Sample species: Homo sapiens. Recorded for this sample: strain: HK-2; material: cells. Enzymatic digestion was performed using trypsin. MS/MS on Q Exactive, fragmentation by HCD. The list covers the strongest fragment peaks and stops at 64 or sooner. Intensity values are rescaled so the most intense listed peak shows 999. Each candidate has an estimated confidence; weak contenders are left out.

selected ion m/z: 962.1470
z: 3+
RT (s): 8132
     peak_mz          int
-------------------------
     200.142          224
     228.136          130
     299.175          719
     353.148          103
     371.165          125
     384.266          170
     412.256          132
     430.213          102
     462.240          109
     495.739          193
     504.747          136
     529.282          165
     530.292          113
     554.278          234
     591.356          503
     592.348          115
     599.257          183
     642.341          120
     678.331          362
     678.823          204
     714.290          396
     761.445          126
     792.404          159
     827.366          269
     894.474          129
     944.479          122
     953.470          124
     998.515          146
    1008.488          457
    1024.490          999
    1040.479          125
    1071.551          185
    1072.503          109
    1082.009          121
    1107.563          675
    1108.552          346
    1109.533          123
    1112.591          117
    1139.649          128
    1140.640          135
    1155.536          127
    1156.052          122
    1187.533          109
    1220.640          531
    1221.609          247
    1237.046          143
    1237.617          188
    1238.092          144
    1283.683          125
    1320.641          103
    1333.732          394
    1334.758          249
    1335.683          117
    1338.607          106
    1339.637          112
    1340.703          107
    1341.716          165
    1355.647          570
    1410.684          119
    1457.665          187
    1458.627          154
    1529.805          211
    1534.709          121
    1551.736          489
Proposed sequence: IANIYFDPGLQC[Carbamidomethyl]GDHC[Carbamidomethyl]YVGLPFLSK
Chance of being right: 90%
Chemical formula: C132H194N32O37S2
Matched intensity: 21%
Cleavages seen: 7 of 24
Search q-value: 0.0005
Species: Homo sapiens
Precursor neutral mass: 2883.419 Da
Fragment assignments: 299.175 -> b3, 412.256 -> b4, 591.356 -> y5, 761.445 -> y7, 1024.490 -> y18^2+, 1082.009 -> y19^2+, 1155.536 -> y20^2+, 1187.533 -> b21-NH3^2+, 1237.046 -> y21^2+